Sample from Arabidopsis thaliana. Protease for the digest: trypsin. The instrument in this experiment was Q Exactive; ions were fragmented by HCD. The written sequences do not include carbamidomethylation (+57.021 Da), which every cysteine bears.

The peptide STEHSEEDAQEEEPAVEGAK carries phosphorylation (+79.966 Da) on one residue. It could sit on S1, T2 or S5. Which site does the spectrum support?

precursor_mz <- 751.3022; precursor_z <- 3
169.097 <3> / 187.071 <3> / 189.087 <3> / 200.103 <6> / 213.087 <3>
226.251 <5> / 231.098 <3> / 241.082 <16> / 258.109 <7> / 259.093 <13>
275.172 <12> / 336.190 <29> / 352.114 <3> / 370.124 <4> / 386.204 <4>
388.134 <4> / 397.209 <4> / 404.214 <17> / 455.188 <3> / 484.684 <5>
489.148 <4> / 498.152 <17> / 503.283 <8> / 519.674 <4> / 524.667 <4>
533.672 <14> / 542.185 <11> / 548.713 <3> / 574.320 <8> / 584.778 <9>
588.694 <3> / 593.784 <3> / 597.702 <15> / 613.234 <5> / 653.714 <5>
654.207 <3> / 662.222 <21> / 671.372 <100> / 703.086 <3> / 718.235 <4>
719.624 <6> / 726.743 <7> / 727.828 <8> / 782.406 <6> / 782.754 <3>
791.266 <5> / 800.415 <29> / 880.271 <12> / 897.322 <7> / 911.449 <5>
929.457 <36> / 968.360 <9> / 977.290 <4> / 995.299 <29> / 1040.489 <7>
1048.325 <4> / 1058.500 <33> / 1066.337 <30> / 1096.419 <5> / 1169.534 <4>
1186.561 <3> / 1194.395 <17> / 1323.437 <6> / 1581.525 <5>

STEHS[Phospho]EEDAQEEEPAVEGAK, modified at S5. Looking at b(2) at 189.087 and b(4) at 455.188, the match is with S5, not with T2. b(2) at 189.087 and b(4) at 455.188 will fit S5 but will not fit S1.

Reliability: near certain
Fragment annotation: 275.172 [y(3)], 404.214 [y(4)], 503.283 [y(5)], 574.320 [y(6)], 671.372 [y(7)], 336.190 [y(7)++], 800.415 [y(8)], 929.457 [y(9)], 1058.500 [y(10)], 1186.561 [y(11)], 593.784 [y(11)++], 189.087 [b(2)], 455.188 [b(4)], 880.271 [b(7)], 995.299 [b(8)], 498.152 [b(8)++], 1066.337 [b(9)], 533.672 [b(9)++], 1194.395 [b(10)], 597.702 [b(10)++], 1323.437 [b(11)], 662.222 [b(11)++], 726.743 [b(12)++], 1581.525 [b(13)], 791.266 [b(13)++], 386.204 [y(4)-H2O], 782.406 [y(8)-H2O], 911.449 [y(9)-H2O], 1040.489 [y(10)-H2O], 1169.534 [y(11)-NH3], 584.778 [y(11)-H2O++], 897.322 [b(8)-H3PO4], 977.290 [b(8)-H2O], 489.148 [b(8)-H2O++], 968.360 [b(9)-H3PO4], 1048.325 [b(9)-H2O], 484.684 [b(9)-H3PO4++], 524.667 [b(9)-H2O++], 1096.419 [b(10)-H3PO4], 548.713 [b(10)-H3PO4++], 588.694 [b(10)-H2O++], 613.234 [b(11)-H3PO4++], 653.714 [b(11)-NH3++], 718.235 [b(12)-NH3++], 782.754 [b(13)-NH3++], 169.097 [internal PA], 187.071 [internal DA], 200.103 [internal AQ], 213.087 [internal TE-H2O], 231.098 [internal TE], 241.082 [internal EE-H2O], 258.109 [internal QE], 259.093 [internal EE], 370.124 [internal EEE-H2O], 388.134 [internal EEE], 397.209 [internal EPAV]